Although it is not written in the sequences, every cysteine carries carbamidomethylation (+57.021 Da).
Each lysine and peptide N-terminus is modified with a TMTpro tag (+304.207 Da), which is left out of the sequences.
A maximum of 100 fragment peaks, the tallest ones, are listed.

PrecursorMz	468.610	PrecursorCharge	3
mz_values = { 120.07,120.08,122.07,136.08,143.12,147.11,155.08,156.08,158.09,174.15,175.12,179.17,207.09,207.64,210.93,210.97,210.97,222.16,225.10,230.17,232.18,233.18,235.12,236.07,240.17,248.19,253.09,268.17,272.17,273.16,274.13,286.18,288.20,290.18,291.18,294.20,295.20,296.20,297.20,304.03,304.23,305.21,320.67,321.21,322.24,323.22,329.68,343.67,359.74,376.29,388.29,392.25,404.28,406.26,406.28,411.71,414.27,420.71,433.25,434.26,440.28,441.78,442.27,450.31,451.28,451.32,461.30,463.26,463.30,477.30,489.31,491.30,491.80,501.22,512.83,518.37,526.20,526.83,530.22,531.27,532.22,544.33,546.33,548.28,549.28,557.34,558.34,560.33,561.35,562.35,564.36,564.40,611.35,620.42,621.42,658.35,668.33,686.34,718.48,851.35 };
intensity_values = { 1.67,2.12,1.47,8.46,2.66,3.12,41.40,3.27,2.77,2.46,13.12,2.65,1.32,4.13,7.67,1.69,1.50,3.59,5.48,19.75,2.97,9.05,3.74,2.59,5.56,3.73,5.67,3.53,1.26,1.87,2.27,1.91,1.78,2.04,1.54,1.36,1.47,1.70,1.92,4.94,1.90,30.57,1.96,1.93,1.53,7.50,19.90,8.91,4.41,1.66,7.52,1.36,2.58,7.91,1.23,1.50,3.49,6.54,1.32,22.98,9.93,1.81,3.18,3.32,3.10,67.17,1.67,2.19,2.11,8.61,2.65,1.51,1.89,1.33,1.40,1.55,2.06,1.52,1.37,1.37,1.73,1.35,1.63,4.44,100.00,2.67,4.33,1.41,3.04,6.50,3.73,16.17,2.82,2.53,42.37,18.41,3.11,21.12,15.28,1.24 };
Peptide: EDHPGIK
Match probability: 99%
Monoisotopic mass: 1402.8066 Da
Bonds covered: 6 of 6
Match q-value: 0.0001
From protein: Glutathione S-transferase omega-1 (Gsto1, Q9Z339)
Assignments: 155.08: int. PG, 225.10: int. DH-CO, 235.12: int. HP, 253.09: int. DH, 268.17: int. PGI, 305.21: tag ion, 343.67: b(3) 2+, 359.74: y(4) 2+, 406.26: a(1), 411.71: b(5)-H2O 2+, 420.71: b(5) 2+, 434.26: b(1), 451.32: y(1), 531.27: b(2)-H2O, 549.28: b(2), 564.40: y(2), 621.42: y(3), 658.35: a(3), 668.33: b(3)-H2O, 686.34: b(3), 718.48: y(4)

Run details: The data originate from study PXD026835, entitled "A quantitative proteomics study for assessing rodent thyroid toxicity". Sample: Rattus norvegicus. Male Wistar rats were fed the direct thyroid toxicant propylthiouracil or the indirect toxicant phenytoin at two doses for 2 or 4 weeks, or 4 weeks plus 2 weeks recovery, with vehicle-diet controls, to study thyroid toxicity by multi-omics. Liver and thyroid proteomes were measured in TMTpro 16-plex mixes, each combining treatment groups, controls and a pooled reference. The runs here are the two fractions of one liver TMT mix. The sample: strain: Wistar (RjHan:WI), male; material: liver; fraction: 2. The protein sample was treated with trypsin for digestion. Precursors were fragmented using HCD; instrument: Q Exactive HF.